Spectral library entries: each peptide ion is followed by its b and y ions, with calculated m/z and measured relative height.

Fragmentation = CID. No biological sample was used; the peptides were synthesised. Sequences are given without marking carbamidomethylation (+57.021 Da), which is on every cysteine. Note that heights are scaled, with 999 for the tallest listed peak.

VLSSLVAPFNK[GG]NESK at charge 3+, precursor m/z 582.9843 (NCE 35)
213.160 50 b2
490.743 10 y7^2
500.308 30 b5
539.270 90 y8^2
574.788 50 y9^2
624.323 140 y10^2
680.865 40 y11^2
724.381 60 y12^2
767.466 20 b8
767.897 999 y13^2
824.439 30 y14^2
1077.532 20 y8

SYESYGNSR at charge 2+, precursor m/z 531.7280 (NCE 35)
175.119 30 y1
217.111 10 y4^2
251.103 420 b2
262.151 70 y2
298.643 20 y5^2
376.194 70 y3
380.145 230 b3
406.680 80 y7^2
433.215 659 y4
467.177 140 b4
488.212 60 y8^2
596.279 320 y5
630.241 140 b5
683.311 769 y6
687.262 30 b6
801.305 30 b7
812.353 999 y7
888.337 30 b8

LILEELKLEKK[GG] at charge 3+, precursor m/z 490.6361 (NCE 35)
380.240 20 y5^2
389.251 30 y2
501.303 100 y7^2
518.293 20 y3
565.824 290 y8^2
605.376 20 b10^2
622.366 839 y9^2
631.377 120 y4
678.909 999 y10^2
711.429 20 b6
759.472 30 y5
872.556 20 y6
1001.599 10 y7

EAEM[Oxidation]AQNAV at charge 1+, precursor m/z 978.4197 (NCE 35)
330.130 36 b3
431.225 24 y4
477.165 24 b4
502.262 71 y5
548.202 71 b5
649.297 71 y6
676.261 238 b6
778.340 59 y7
790.304 262 b7
861.341 999 b8

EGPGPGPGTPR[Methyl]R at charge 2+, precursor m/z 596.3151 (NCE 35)
175.119 20 y1
341.146 10 b4
349.209 10 y6^2
426.246 80 y8^2
442.288 20 y3
454.757 30 y9^2
495.220 70 b6
503.283 110 y10^2
531.794 999 y11^2
697.410 20 y6
1017.511 60 b11

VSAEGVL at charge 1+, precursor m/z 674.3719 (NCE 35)
258.145 10 b3
288.192 20 y3
387.187 60 b4
417.234 30 y4
444.209 160 b5
488.271 60 y5
543.277 999 b6
575.304 40 y6

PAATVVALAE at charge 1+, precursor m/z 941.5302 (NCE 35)
341.182 20 b4
440.250 70 b5
502.287 20 y5
539.319 180 b6
610.356 340 b7
702.403 10 y7
723.440 779 b8
794.477 999 b9

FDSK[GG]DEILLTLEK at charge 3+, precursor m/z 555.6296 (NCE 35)
263.103 90 b2
276.155 30 y2
302.189 30 y5^2
350.135 130 b3
354.153 10 b5^2
358.731 300 y6^2
389.239 150 y3
415.273 100 y7^2
418.675 70 b6^2
475.217 729 b7^2
479.795 20 y8^2
490.287 579 y4
531.759 729 b8^2
537.308 200 y9^2
588.301 290 b9^2
592.273 20 b4
603.371 999 y5
638.825 130 b10^2
658.377 20 y10^2
695.367 50 b11^2
701.893 290 y11^2
707.299 50 b5
716.455 789 y6
759.406 20 y12^2
759.888 140 b12^2
829.539 50 y7
836.342 160 b6
949.426 280 b7
1062.510 80 b8

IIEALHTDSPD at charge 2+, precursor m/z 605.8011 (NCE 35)
227.175 190 b2
231.098 420 y2
318.130 120 y3
356.218 70 b3
389.727 20 b7^2
427.255 80 b4
428.196 30 y8^2
433.157 10 y4
490.756 30 b9^2
492.717 80 y9^2
534.204 70 y5
539.282 210 b10^2
540.339 200 b5
549.259 190 y10^2
671.263 160 y6
677.398 110 b6
778.446 40 b7
784.347 150 y7
855.384 250 y8
893.473 240 b8
980.505 999 b9
984.427 849 y9
1097.511 30 y10

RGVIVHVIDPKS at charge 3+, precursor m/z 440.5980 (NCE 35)
313.198 20 b3
331.198 290 y3
331.708 50 b6^2
381.243 40 b7^2
495.298 999 b9^2
525.351 10 b5
543.825 20 b10^2

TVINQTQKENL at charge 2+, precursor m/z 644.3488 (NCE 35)
201.123 30 b2
246.145 40 y2
314.207 50 b3
375.187 10 y3
428.250 20 b4
487.749 10 y8^2
503.282 70 y4
521.780 120 b9^2
544.291 140 y9^2
556.309 90 b5
578.801 999 b10^2
631.341 40 y5
657.357 20 b6
732.389 60 y6
785.415 50 b7
860.447 30 y7
913.510 50 b8
974.490 90 y8
1042.553 150 b9
1087.574 30 y9

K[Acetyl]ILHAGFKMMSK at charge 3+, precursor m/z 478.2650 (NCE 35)
142.602 20 b2^2
147.113 20 y1
183.096 40 y3^2
199.144 10 b3^2
234.145 30 y2
267.674 30 b4^2
284.197 60 b2
303.192 20 b5^2
312.664 20 y5^2
331.703 30 b6^2
365.185 40 y3
386.198 20 y6^2
397.281 30 b3
405.237 20 b7^2
414.709 40 y7^2
450.228 90 y8^2
469.285 280 b8^2
496.226 70 y4
518.757 90 y9^2
534.340 70 b4
575.299 999 y10^2
600.325 30 b10^2
605.377 30 b5
624.321 160 y5
631.841 130 y11^2
643.841 50 b11^2
662.398 10 b6
771.389 10 y6
809.467 40 b7
828.411 30 y7
899.448 40 y8

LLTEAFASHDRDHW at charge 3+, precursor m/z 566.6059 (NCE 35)
227.175 40 b2
485.753 150 b9^2
512.223 10 y8^2
585.757 30 y9^2
621.317 50 b11^2
685.797 50 y11^2
736.321 999 y12^2
747.360 60 b13^2
792.863 60 y13^2

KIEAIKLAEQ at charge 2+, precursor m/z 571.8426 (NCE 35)
242.186 100 b2
276.119 50 y2
347.156 40 y3
371.229 90 b3
398.768 10 b7^2
442.266 230 b4
460.240 90 y4
498.808 70 b9^2
507.795 80 y9^2
555.350 500 b5
588.335 400 y5
683.445 130 b6
701.419 260 y6
772.456 370 y7
796.529 130 b7
867.566 230 b8
901.499 999 y8
996.609 400 b9
1014.583 659 y9